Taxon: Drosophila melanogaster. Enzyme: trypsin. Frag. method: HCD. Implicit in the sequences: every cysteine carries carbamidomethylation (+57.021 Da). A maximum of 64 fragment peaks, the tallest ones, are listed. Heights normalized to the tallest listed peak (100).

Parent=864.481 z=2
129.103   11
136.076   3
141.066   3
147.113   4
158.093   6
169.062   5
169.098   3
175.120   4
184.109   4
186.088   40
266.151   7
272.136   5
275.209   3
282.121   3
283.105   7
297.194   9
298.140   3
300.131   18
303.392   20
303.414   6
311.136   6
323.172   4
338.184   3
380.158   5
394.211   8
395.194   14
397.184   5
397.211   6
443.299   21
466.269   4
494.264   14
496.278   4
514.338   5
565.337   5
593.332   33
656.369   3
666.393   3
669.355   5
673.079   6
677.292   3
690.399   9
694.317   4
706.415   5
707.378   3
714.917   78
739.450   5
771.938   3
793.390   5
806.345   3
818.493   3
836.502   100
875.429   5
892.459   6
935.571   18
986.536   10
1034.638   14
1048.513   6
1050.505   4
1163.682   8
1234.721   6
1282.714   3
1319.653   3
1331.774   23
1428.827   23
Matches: {"NANPPAEVVPPQAPAKK": "99%"}
Molecular formula: C77H126N22O23
Matched intensity: 82%
Cleavages seen: 13 of 16
Source protein: NADH dehydrogenase [ubiquinone] iron-sulfur protein 3, mitochondrial (ND-30, Q9VZU4)
Protein positions: 249-265
Protein's organism: Drosophila melanogaster
Precursor neutral mass: 1726.947 Da
Residues the ladder does not order: N1-A2, P11-Q12, P14-A15
Matched peaks: 147.113 (y1), 275.209 (y2), 443.299 (y4), 514.338 (y5), 739.450 (y7), 836.502 (y8), 935.571 (y9), 1034.638 (y10), 1163.682 (y11), 1234.721 (y12), 1331.774 (y13), 666.393 (y13^2), 1428.827 (y14), 714.917 (y14^2), 771.938 (y15^2), 186.088 (b2), 300.131 (b3), 397.184 (b4), 694.317 (b7), 793.390 (b8), 892.459 (b9), 129.103 (y1-H2O), 169.062 (b2-NH3), 282.121 (b3-H2O), 283.105 (b3-NH3), 380.158 (b4-NH3), 677.292 (b7-NH3), 875.429 (b9-NH3), 158.093 (a2), 272.136 (a3), 169.098 (internal PA), 266.151 (internal PPA), 297.194 (internal PAK), 298.140 (internal PAE), 323.172 (internal PPQ), 394.211 (internal PPQA), 395.194 (internal PPAE), 397.211 (internal PAEV), 494.264 (internal PPAEV), 496.278 (internal PAEVV), 593.332 (internal PPAEVV)